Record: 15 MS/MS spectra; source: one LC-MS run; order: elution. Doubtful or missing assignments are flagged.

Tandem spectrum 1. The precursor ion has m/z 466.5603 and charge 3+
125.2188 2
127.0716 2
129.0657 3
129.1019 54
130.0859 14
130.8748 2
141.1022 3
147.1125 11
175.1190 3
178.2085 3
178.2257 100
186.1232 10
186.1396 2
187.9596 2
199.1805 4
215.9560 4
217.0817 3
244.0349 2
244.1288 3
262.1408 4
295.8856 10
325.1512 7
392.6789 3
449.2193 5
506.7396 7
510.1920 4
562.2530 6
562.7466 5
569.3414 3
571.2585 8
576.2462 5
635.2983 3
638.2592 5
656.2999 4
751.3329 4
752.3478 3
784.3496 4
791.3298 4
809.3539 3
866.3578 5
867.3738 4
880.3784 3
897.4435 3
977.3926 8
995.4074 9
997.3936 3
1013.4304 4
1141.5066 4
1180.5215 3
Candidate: AGKEDIQH(+57.02)EADK (favoured, 65%) or AGKEDIQHE(+57.02)ADK (outside chance, 10%)
Peak labels (first sequence):
129.0657,b2+
129.1019,y1-H2O+
130.0859,y1-NH3+
147.1125,y1+
244.1288,y2-H2O+
262.1408,y2+
392.6789,y6++
449.2193,y7++
506.7396,y8++
510.1920,H(+57.02)EAD internal
562.2530,y9-H2O++
562.7466,y9-NH3++
571.2585,y9++
635.2983,y10++
656.2999,y5+
784.3496,y6+
897.4435,y7+
1141.5066,y9+

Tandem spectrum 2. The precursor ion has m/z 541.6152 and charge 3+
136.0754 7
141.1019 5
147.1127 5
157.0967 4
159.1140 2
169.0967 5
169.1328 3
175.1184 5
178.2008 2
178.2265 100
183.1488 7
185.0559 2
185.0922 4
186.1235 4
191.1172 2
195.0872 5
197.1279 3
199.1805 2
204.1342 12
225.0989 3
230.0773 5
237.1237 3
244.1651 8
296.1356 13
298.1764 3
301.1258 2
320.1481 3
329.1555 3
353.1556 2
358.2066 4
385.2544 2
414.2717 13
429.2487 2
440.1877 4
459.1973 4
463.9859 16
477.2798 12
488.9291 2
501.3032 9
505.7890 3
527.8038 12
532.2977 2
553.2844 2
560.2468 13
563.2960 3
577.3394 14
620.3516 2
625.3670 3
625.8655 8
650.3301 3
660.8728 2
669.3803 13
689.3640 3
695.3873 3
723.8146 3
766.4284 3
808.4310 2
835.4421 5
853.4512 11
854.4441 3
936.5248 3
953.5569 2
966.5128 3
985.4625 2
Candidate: unknown

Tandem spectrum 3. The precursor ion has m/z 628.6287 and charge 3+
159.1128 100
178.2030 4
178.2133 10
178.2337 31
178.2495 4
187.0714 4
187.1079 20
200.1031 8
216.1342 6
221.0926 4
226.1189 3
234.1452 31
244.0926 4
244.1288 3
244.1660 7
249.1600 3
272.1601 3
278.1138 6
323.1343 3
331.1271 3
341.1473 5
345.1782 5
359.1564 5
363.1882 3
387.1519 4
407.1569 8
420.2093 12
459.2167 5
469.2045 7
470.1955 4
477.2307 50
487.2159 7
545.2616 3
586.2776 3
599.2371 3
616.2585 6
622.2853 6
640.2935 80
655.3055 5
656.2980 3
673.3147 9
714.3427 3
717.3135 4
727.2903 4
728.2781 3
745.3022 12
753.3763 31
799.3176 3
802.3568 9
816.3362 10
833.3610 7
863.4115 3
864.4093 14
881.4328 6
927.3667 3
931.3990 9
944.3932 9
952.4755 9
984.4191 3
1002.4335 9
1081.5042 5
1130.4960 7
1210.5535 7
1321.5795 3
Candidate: SVDDKQEEAQIYGGESK selected as M+1 (secure, 99%)
Peak labels:
159.1128,a2+
187.0714,GE internal
187.1079,b2+
200.1031,AQ internal
216.1342,y2-H2O+
221.0926,YG internal
234.1452,y2+
244.0926,GGE internal
244.1288,DK internal
278.1138,YGG internal
331.1271,GGES internal
345.1782,y3-H2O+
359.1564,DDK internal
363.1882,y3+
387.1519,QEE internal
407.1569,YGGE internal
420.2093,y4+
459.2167,y5-H2O+
477.2307,y5+
487.2159,DDKQ internal
545.2616,b5+
640.2935,y6+
655.3055,b6-H2O+
673.3147,b6+
753.3763,y7+
802.3568,b7+
864.4093,y8-NH3+
881.4328,y8+
931.3990,b8+
952.4755,y9+
984.4191,b9-H2O+
1002.4335,b9+
1081.5042,y10+
1130.4960,b10+
1210.5535,y11+
1321.5795,y12-NH3+

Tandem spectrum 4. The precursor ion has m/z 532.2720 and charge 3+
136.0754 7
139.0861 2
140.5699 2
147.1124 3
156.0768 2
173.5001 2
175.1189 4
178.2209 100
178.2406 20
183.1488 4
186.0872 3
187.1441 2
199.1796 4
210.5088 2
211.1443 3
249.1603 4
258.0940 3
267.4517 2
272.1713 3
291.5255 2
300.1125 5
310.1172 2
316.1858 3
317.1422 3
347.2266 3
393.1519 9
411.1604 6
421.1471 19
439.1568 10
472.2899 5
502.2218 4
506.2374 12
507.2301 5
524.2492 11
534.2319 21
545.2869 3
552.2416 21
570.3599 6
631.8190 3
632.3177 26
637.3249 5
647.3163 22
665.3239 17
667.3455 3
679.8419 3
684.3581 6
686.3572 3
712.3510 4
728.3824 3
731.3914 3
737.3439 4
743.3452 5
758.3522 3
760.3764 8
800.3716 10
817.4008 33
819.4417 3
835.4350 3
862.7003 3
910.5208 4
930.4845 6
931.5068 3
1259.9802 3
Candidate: EGDHIIIGQC(+57.02)RPLS (favoured, 70%) or EGDHLIIGQC(+57.02)RPLS (outside chance, 25%)
Peak labels (first sequence):
183.1488,PL-CO internal
186.0872,GQ internal
211.1443,PL internal
310.1172,GDH internal
316.1858,y3+
411.1604,a4+
421.1471,b4-H2O+
439.1568,b4+
472.2899,y4+
502.2218,GQC(+57.02)R internal
524.2492,a5+
534.2319,b5-H2O+
552.2416,b5+
632.3177,y5+
647.3163,b6-H2O+
665.3239,b6+
679.8419,b12-H2O++
743.3452,y6-NH3+
760.3764,y6+
800.3716,y7-NH3+
817.4008,y7+
835.4350,b8+
930.4845,y8+

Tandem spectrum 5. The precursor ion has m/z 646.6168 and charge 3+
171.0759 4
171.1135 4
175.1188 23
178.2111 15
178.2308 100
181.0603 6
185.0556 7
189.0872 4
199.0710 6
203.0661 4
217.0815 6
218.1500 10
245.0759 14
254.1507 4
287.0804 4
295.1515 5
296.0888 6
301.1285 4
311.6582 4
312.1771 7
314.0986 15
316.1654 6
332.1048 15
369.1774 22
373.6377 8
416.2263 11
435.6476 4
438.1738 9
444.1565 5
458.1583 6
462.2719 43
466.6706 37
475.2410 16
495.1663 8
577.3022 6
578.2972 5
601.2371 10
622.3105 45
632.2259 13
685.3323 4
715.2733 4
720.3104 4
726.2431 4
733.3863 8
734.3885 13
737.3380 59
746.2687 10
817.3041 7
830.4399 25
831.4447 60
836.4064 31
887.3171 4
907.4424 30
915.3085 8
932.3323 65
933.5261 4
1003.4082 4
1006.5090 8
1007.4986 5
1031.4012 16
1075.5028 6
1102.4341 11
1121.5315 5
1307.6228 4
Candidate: (+57.02)-C(+57.02)NYHNADVAVDFYHR (favoured, 75%)
Peak labels:
171.1135,VA internal
175.1188,y1+
295.1515,y2-NH3+
301.1285,YH internal
311.6582,y4++
312.1771,y2+
332.1048,b2+
373.6377,b5++
438.1738,HNAD internal
458.1583,b7-NH3++
466.6706,b7++
475.2410,y3+
495.1663,b3+
622.3105,y4+
632.2259,b4+
720.3104,y5-NH3+
737.3380,y5+
746.2687,b5+
817.3041,b6+
836.4064,y6+
907.4424,y7+
915.3085,b7-NH3+
932.3323,b7+
1003.4082,a8+
1006.5090,y8+
1031.4012,b8+
1102.4341,b9+
1121.5315,y9+

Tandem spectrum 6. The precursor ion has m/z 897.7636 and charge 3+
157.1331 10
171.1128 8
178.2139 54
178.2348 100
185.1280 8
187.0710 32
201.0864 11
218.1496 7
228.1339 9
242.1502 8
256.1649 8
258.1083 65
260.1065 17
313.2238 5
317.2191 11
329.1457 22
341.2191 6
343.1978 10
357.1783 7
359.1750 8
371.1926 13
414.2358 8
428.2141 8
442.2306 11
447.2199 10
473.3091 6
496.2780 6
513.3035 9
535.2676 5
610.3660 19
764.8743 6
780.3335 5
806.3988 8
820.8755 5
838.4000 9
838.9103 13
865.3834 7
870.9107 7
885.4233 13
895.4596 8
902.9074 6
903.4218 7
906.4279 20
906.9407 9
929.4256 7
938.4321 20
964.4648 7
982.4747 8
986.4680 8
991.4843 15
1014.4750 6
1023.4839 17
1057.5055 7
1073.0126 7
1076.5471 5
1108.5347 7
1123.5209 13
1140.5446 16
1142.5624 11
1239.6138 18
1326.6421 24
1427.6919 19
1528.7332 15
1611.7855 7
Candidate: no peptide assigned

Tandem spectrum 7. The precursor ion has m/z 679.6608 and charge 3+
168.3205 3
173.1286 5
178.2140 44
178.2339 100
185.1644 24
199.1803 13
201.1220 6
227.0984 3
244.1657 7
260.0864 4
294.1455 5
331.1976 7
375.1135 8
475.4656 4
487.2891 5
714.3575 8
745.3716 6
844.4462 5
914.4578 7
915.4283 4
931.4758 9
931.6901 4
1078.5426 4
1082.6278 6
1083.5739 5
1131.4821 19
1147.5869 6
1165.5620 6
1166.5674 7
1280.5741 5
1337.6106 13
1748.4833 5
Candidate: VISGDDLGDSFSVEEDKPK (probable, 90%)
Peak labels:
185.1644,a2+
244.1657,y2+
260.0864,SGD internal
375.1135,SGDD internal
487.2891,y4+
745.3716,y6+
844.4462,y7+
914.4578,y8-NH3+
931.4758,y8+
1078.5426,y9+
1165.5620,y10+
1166.5674,y10+ iso1
1337.6106,y12+

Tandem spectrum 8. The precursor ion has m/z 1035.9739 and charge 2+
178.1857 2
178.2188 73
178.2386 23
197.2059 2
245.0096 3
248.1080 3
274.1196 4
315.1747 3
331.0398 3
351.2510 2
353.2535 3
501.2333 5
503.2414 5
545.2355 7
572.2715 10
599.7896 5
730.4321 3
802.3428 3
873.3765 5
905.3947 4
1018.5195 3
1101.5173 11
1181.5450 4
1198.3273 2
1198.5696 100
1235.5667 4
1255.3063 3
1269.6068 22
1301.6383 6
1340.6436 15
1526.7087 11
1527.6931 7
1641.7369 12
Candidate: DWKDGEAAPPVC(+57.02)LEAC(+57.02)PR (probable, 90%)
Peak labels:
274.1196,a2+
503.2414,y4+
545.2355,b4+
599.7896,y10++
802.3428,b7+
873.3765,b8+
905.3947,y7+
1101.5173,y9+
1181.5450,y10-NH3+
1198.5696,y10+
1269.6068,y11+
1340.6436,y12+
1526.7087,y14+
1641.7369,y15+

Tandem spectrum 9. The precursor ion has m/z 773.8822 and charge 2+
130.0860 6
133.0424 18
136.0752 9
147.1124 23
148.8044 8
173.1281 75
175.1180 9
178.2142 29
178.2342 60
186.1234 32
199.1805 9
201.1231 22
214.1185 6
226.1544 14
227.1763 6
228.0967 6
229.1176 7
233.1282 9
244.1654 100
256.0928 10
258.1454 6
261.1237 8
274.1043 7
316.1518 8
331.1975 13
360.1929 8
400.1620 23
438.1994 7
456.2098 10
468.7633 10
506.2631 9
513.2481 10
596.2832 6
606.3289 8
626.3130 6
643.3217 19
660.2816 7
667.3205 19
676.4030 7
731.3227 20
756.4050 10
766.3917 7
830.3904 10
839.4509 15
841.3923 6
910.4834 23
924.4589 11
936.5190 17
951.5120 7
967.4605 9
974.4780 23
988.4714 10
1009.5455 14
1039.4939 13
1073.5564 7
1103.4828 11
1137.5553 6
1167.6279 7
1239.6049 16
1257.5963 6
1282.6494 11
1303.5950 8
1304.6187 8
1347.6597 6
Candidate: SLDGTVAM(+15.99)IHFDPK (secure, 99%)
Peak labels:
130.0860,y1-NH3+
147.1124,y1+
173.1281,a2+
201.1231,b2+
226.1544,y2-H2O+
244.1654,y2+
256.0928,DGT-H2O internal
258.1454,GTV internal
274.1043,DGT internal
316.1518,b3+
400.1620,HFD internal
456.2098,b5-H2O+
506.2631,y4+
513.2481,IHFD internal
626.3130,b7-H2O+
643.3217,y5+
756.4050,y6+
910.4834,y8-CH4SO+
974.4780,y8+
1009.5455,y9-CH4SO+
1073.5564,y9+
1239.6049,b12-CH4SO+
1282.6494,y12-CH4SO+
1303.5950,b12+

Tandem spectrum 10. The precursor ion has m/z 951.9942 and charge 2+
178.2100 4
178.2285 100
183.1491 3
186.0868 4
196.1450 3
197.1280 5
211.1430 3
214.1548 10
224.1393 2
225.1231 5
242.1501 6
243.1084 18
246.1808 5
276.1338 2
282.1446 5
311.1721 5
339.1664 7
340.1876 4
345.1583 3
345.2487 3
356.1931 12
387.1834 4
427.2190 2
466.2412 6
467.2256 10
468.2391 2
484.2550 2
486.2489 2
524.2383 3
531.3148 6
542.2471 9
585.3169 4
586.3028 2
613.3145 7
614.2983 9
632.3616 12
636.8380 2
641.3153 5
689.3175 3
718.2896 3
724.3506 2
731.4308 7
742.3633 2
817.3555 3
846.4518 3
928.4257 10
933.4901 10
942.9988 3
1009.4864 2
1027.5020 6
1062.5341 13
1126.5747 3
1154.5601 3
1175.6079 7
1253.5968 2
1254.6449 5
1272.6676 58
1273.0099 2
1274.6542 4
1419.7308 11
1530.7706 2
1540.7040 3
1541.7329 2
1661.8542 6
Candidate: QLGGQFPIESDVTGEVVK (secure, 99%)
Peak labels:
183.1491,PI-CO internal
186.0868,GQ internal
211.1430,PI internal
214.1548,a2+
224.1393,b2-H2O+
225.1231,b2-NH3+
242.1501,b2+
243.1084,GGQ internal
246.1808,y2+
276.1338,QF internal
282.1446,b3-NH3+
339.1664,b4-NH3+
340.1876,PIE internal
345.2487,y3+
356.1931,b4+
427.2190,PIES internal
466.2412,b5-H2O+
467.2256,b5-NH3+
484.2550,b5+
531.3148,y5+
542.2471,PIESD internal
613.3145,b6-H2O+
614.2983,b6-NH3+
632.3616,y6+
636.8380,y12++
641.3153,PIESDV internal
731.4308,y7+
846.4518,y8+
933.4901,y9+
942.9988,parent-H2O++
1062.5341,y10+
1154.5601,b11-H2O+
1175.6079,y11+
1254.6449,y12-H2O+
1272.6676,y12+
1419.7308,y13+
1530.7706,y14-NH3+
1661.8542,y16+

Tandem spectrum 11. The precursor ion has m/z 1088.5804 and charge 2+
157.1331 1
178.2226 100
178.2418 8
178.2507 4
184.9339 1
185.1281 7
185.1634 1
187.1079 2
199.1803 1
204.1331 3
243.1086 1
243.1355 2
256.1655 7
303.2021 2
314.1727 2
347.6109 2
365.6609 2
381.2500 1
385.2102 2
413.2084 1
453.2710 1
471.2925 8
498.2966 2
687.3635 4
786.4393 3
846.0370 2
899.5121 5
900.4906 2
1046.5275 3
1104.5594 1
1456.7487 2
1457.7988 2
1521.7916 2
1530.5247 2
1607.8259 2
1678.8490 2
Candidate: LAALEASGSTNYVLVTS(+27.99)PAVGK (outside chance, 30%) or LAALEASGSTNYVLVT(+27.99)SPAVGK (outside chance, 10%)
Peak labels (first sequence):
157.1331,a2+
185.1281,b2+
187.1079,y2-NH3+
204.1331,y2+
256.1655,b3+
303.2021,y3+
314.1727,ALE internal
385.2102,AALE internal
471.2925,y5+
498.2966,b5+
687.3635,y7+
786.4393,y8+
899.5121,y9+
1607.8259,y16+
1678.8490,y17+

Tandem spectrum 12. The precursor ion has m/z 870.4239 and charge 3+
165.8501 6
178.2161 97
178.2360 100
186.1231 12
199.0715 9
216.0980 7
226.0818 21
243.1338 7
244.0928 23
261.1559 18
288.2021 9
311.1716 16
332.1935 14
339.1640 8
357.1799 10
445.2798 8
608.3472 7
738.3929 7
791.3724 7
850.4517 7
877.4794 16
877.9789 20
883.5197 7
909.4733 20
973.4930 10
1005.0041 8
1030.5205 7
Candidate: ENLENYGAYHM(+15.99)GHLLLEYIANK selected as M+1 (probable, 90%)
Peak labels:
216.0980,a2+
226.0818,b2-H2O+
244.0928,b2+
261.1559,y2+
332.1935,y3+
339.1640,b3-H2O+
357.1799,b3+
445.2798,y4+
608.3472,y5+
850.4517,y7+
1005.0041,y17++

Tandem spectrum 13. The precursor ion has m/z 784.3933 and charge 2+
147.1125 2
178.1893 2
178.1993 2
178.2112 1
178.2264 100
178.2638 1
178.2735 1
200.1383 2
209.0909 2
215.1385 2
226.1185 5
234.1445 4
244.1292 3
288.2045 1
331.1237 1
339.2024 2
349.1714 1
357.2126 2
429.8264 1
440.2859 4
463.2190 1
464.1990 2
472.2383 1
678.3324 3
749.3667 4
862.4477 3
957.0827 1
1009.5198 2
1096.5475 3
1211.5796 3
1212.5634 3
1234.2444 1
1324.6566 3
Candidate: DKLDSFLATIDDSK (secure, 99%)
Peak labels:
147.1125,y1+
226.1185,b2-H2O+
234.1445,y2+
244.1292,b2+
339.2024,b3-H2O+
349.1714,y3+
357.2126,b3+
463.2190,LDSF internal
464.1990,y4+
472.2383,b4+
678.3324,y6+
749.3667,y7+
862.4477,y8+
1009.5198,y9+
1096.5475,y10+
1211.5796,y11+
1324.6566,y12+

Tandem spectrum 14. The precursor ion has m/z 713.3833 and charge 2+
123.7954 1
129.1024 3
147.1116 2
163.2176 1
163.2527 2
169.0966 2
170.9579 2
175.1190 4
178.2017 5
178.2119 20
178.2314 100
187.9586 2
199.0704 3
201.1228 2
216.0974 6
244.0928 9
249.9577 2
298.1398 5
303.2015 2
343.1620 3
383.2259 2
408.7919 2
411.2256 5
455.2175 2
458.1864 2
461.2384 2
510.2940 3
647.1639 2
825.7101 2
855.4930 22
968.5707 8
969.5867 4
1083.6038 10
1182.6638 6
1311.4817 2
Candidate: NEVDLPVEELLR (probable, 90%)
Peak labels:
175.1190,y1+
216.0974,a2+
244.0928,b2+
343.1620,b3+
458.1864,b4+
855.4930,y7+
968.5707,y8+
1083.6038,y9+
1182.6638,y10+

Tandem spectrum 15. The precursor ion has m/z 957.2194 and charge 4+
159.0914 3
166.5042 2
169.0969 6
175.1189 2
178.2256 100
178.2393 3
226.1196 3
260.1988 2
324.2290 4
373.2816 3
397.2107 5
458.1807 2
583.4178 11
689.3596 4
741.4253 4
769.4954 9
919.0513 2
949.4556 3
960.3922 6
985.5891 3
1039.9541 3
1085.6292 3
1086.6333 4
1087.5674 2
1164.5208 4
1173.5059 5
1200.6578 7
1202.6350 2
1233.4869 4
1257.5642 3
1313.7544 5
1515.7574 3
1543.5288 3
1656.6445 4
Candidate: DKTENDAADTGDYM(+15.99)IKPQSFTPAIDTSQWPILLK (probable, 90%)
Peak labels:
159.0914,immonium W
226.1196,b2-H2O+
260.1988,y2+
324.2290,PIL internal
373.2816,y3+
397.2107,PAID internal
583.4178,y5+
741.4253,y13++
769.4954,y6+
960.3922,b9+
1039.9541,b19-H2O++
1085.6292,y9+
1086.6333,y9+ iso1
1164.5208,b21-NH3++
1200.6578,y10+
1233.4869,b12+
1313.7544,y11+
1656.6445,b15+

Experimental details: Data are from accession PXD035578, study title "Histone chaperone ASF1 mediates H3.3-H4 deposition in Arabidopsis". Organism(s): Arabidopsis thaliana. The study asks whether the Arabidopsis histone chaperone ASF1 works with the HIRA (H3.3) or CAF-1 (H3.1) deposition pathway. Immunoprecipitation-mass spectrometry of tagged ASF1A and ASF1B from inflorescences identified interacting proteins, alongside genetic, chromatin and transcriptomic analyses of asf1 mutants. Experimental condition: strain: Col-0; method: IP-MS, 140 min gradient, Orbitrap. The digesting enzyme was trypsin. The fragmentation method was HCD.